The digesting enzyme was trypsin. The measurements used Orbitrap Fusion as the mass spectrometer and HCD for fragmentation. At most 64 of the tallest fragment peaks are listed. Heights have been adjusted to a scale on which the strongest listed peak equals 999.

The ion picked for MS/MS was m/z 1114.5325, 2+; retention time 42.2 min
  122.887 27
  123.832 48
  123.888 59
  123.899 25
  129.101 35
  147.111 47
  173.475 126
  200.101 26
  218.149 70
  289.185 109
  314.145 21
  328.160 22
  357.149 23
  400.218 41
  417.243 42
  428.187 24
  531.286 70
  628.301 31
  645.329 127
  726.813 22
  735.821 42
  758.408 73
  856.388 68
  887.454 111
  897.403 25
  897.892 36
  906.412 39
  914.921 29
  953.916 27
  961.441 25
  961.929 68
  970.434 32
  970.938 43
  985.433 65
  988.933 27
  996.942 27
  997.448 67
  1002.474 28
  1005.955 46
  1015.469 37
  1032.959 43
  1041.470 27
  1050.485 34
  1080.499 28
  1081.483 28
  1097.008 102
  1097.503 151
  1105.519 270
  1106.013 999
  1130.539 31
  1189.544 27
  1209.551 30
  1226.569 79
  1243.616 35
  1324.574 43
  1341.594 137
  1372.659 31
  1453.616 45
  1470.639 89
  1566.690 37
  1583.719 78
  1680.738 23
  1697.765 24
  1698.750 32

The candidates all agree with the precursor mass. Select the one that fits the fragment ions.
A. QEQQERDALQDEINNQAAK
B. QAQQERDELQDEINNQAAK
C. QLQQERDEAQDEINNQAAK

Option: B; peptide: QAQQERDELQDEINNQAAK.

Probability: 0.99
Peak labels:
| m/z | ion |
|---|---|
| 147.111 | y1 |
| 218.149 | y2 |
| 289.185 | y3 |
| 417.243 | y4 |
| 531.286 | y5 |
| 645.329 | y6 |
| 758.408 | y7 |
| 887.454 | y8 |
| 1002.474 | y9 |
| 1130.539 | y10 |
| 1243.616 | y11 |
| 1372.659 | y12 |
| 1050.485 | y18++ |
| 200.101 | b2 |
| 328.160 | b3 |
| 856.388 | b7 |
| 985.433 | b8 |
| 1226.569 | b10 |
| 1341.594 | b11 |
| 1470.639 | b12 |
| 735.821 | b12++ |
| 1583.719 | b13 |
| 1697.765 | b14 |
| 906.412 | b15++ |
| 970.434 | b16++ |
| 1005.955 | b17++ |
| 1041.470 | b18++ |
| 129.101 | y1-H2O |
| 400.218 | y4-NH3 |
| 628.301 | y6-NH3 |
| 1080.499 | b9-H2O |
| 1081.483 | b9-NH3 |
| 1209.551 | b10-NH3 |
| 1324.574 | b11-NH3 |
| 1453.616 | b12-NH3 |
| 726.813 | b12-H2O++ |
| 1566.690 | b13-NH3 |
| 1680.738 | b14-NH3 |
| 897.403 | b15-H2O++ |
| 897.892 | b15-NH3++ |
| 961.441 | b16-H2O++ |
| 961.929 | b16-NH3++ |
| 996.942 | b17-H2O++ |
| 997.448 | b17-NH3++ |
| 1032.959 | b18-NH3++ |
| 1105.519 | precursor-H2O++ |
| 1106.013 | precursor-NH3++ |
| 314.145 | int(NQA) |
| 357.149 | int(NNQ) |
| 428.187 | int(NNQA) |
| 970.938 | b16++ M+1 |